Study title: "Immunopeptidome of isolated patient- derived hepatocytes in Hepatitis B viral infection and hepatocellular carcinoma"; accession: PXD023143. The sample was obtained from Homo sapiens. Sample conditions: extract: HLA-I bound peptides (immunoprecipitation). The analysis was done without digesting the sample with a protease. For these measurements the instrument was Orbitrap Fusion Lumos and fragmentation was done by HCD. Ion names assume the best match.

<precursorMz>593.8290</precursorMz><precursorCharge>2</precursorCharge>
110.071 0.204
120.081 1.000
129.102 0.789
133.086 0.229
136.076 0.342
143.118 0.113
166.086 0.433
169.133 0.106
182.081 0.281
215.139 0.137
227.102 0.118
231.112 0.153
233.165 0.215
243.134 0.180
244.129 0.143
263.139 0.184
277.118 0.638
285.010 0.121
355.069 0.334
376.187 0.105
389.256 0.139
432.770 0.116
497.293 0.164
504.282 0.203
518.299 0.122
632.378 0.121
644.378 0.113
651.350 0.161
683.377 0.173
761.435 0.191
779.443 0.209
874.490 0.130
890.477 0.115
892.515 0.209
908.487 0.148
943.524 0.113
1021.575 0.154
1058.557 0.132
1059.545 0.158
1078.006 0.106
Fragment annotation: 120.081 (imm. F), 166.086 (y1), 215.139 (internal IE-CO), 227.102 (b2-NH3), 243.134 (internal IE), 244.129 (b2), 277.118 (y2-H2O), 376.187 (internal DFI), 389.256 (internal FIK), 504.282 (b4), 518.299 (internal KFIE), 632.378 (b5), 683.377 (y5), 761.435 (b6-H2O), 779.443 (b6), 943.524 (y7), 1021.575 (b8), 1058.557 (y8)
Best candidate: KDFIKFIEF
Certainty: very strong, 99%
Modified residues: none
Calculated monoisotopic mass: 1185.6434 Da
Precursor error: +0.0 ppm
Matched intensity: 49%
Cleavages seen: 6 of 8
Protein: Nesprin-2 (SYNE2, Q8WXH0)
Protein positions: 4396-4404
Protein's organism: Homo sapiens
Measured neutral mass: 1185.643 Da
Residues the ladder does not order: F3-I4, I7-E8